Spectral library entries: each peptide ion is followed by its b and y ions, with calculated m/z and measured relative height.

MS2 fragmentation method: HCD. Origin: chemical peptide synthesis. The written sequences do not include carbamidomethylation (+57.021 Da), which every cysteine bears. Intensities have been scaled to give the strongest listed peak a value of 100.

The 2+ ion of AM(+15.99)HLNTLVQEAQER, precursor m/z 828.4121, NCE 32
-----
175.12 (10) = y1
219.08 (1) = b2
304.16 (3) = y2
356.14 (31) = b3
432.22 (5) = y3
469.22 (13) = b4
503.26 (16) = y4
583.27 (6) = b5
632.30 (13) = y5
684.31 (3) = b6
719.38 (40) = y12++
760.36 (29) = y6
797.40 (4) = b7
859.43 (33) = y7
896.47 (1) = b8
972.51 (25) = y8
1024.52 (1) = b9
1073.56 (32) = y9
1187.60 (100) = y10
1300.69 (48) = y11
1437.74 (9) = y12
-----

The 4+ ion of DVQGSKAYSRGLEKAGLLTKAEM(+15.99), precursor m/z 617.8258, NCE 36
-----
166.05 (100) = y1
215.10 (75) = b2
295.10 (18) = y2
343.16 (14) = b3
354.68 (3) = y6++
366.13 (23) = y3
400.18 (9) = b4
439.74 (1) = y8++
487.21 (3) = b5
494.23 (32) = y4
530.95 (4) = b15+++
539.30 (20) = y10++
540.63 (4) = y15+++
549.95 (5) = b16+++
594.99 (3) = y16+++
595.28 (78) = y5
618.66 (11) = y17+++
625.34 (17) = b18+++
631.83 (2) = b12++
660.37 (3) = y12++
661.36 (10) = y18+++
686.35 (6) = b7
688.88 (6) = y13++
690.37 (18) = y19+++
696.35 (17) = b13++
708.36 (67) = y6
709.38 (74) = y20+++
725.40 (27) = b21+++
752.07 (19) = y21+++
760.40 (21) = b14++
766.93 (6) = y14++
768.42 (6) = b22+++
795.92 (5) = b15++
810.44 (7) = y15++
821.44 (10) = y7
824.43 (8) = b16++
878.47 (22) = y8
891.97 (8) = y16++
927.49 (13) = y17++
937.51 (4) = b18++
949.50 (10) = y9
991.54 (4) = y18++
-----

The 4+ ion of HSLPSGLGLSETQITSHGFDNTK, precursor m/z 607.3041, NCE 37
-----
147.11 (77) = y1
225.10 (25) = b2
338.18 (40) = b3
362.20 (13) = y3
522.27 (13) = b5
560.28 (15) = y10++
579.29 (100) = b6
624.30 (13) = y5
624.30 (13) = y11++
674.83 (31) = y12++
681.32 (39) = y6
692.37 (17) = b7
749.39 (53) = b8
782.87 (28) = y14++
818.38 (25) = y7
905.41 (27) = y8
1006.46 (52) = y9
1119.54 (21) = y10
1348.65 (13) = y12
-----

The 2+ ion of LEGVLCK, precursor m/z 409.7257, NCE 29
-----
147.11 (17) = y1
243.13 (29) = b2
307.14 (28) = y2
399.22 (6) = b4
420.23 (28) = y3
576.32 (100) = y5
705.36 (45) = y6
-----